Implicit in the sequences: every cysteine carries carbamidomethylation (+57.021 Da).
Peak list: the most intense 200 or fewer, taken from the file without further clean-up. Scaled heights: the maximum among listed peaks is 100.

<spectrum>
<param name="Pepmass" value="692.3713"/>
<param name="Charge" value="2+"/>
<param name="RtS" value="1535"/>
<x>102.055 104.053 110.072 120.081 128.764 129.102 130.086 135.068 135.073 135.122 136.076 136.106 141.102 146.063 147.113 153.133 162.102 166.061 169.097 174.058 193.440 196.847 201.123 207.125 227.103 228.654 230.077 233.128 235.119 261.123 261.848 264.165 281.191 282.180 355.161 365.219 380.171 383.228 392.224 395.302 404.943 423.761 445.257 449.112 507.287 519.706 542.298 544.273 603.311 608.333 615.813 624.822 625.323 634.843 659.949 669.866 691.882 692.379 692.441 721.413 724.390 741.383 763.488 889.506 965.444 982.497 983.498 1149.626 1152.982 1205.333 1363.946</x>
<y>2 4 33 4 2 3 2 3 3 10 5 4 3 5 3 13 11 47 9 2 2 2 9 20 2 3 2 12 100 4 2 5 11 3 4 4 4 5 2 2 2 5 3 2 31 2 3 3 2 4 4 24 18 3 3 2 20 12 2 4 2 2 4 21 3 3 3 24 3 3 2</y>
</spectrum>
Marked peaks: 235.119 -> b2; 110.072 -> immonium H; 507.287 -> y4; 1149.626 -> y10; 889.506 -> y8; 207.125 -> a2; 153.133 -> y1; 233.128 -> int PY-CO; 281.191 -> y2; 135.122 -> y1-H2O; 169.097 -> int PA; 264.165 -> y2-NH3; 383.228 -> int PALT; 136.076 -> immonium Y; 355.161 -> int PEQ; 261.123 -> int PY; 608.333 -> y5; 721.413 -> y6; 136.106 -> y1-NH3; 141.102 -> int PA-CO; 542.298 -> int PYPAL; 634.843 -> y11-H2O²⁺; 282.180 -> int PAL; 445.257 -> y8²⁺; 102.055 -> immonium E; 227.103 -> int PE; 392.224 -> y3-H2O
Suggested sequence: PHPYPALTPEQK(+6.02)
Probability: 0.99
Modified residues: a heavy SILAC label on K12
Monoisotopic mass: 1382.7290 Da
Share of listed intensity explained: 58%
Bond coverage: 7 of 11
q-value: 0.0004
From protein: Fructose-bisphosphate aldolase A (Aldoa, P05064)
Position in protein: 2-13
Precursor neutral mass: 1382.728 Da
Residues the ladder does not order: P1-H2, P3-Y4, P5-A6, P9-E10

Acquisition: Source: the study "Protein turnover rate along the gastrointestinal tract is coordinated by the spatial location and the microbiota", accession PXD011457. The sample was sourced from Mus musculus. The study measures protein turnover and expression of intestinal epithelial cell proteins in mice by in vivo stable isotope labelling over time. Five intestinal segments are compared, and germ-free mice are compared with conventionally raised mice. Sample conditions: treatment: germ-free. Cleavage enzyme: trypsin. Peptides were fragmented with HCD.